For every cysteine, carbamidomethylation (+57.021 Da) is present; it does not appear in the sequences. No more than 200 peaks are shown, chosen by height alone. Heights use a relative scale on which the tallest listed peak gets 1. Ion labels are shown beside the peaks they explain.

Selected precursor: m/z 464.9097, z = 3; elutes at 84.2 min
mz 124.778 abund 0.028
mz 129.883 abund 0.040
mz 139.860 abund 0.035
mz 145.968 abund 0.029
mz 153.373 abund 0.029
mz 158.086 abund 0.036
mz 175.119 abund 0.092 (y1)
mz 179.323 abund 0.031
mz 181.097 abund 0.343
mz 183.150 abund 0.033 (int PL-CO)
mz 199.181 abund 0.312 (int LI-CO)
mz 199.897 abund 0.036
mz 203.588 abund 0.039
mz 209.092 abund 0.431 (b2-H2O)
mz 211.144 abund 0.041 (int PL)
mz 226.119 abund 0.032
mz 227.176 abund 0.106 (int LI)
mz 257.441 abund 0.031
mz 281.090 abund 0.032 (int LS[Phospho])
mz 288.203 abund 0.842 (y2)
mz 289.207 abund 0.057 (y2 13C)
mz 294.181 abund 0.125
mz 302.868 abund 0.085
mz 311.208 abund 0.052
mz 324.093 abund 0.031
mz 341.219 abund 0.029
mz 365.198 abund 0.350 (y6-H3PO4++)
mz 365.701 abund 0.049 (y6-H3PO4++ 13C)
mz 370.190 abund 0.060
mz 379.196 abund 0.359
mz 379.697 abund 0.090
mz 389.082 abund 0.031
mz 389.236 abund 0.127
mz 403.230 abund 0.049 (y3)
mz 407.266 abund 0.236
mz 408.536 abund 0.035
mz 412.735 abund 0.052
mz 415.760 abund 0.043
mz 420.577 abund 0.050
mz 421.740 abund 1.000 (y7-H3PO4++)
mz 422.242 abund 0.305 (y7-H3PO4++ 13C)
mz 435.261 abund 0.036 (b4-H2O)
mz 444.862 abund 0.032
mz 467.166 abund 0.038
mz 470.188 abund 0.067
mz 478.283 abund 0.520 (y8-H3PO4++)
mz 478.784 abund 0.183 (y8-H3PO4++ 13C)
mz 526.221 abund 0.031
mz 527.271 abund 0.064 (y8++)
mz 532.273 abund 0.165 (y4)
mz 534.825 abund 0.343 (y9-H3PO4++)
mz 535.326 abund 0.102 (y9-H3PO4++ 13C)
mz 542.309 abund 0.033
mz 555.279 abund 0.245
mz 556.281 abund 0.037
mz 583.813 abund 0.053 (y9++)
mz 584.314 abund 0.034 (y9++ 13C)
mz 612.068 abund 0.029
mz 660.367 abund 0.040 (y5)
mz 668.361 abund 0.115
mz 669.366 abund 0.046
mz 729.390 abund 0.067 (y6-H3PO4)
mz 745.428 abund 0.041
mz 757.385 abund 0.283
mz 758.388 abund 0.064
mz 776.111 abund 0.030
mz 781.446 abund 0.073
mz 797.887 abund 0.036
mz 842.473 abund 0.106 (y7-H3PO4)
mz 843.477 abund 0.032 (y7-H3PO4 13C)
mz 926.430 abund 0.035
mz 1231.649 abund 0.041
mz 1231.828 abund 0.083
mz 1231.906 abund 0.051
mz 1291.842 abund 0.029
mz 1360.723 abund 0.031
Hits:
* EPLILS[Phospho]KEDIR: 50%
* EPLIIS[Phospho]KEDIR: 50%
Measured neutral mass: 1391.707 Da

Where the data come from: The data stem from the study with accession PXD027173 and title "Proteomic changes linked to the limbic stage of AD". In terms of species, the sample is from Homo sapiens. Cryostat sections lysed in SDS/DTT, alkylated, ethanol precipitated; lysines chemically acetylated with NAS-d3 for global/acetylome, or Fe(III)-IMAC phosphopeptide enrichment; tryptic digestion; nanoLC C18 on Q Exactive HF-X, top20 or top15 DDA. Recorded for this sample: material: brain tissue, entorhinal cortex; clinical group: Alzheimer's disease (Braak stage III-IV); extract: Fe(III)-IMAC phosphopeptide enrichment. The sample was digested using trypsin. Ion dissociation was performed by HCD.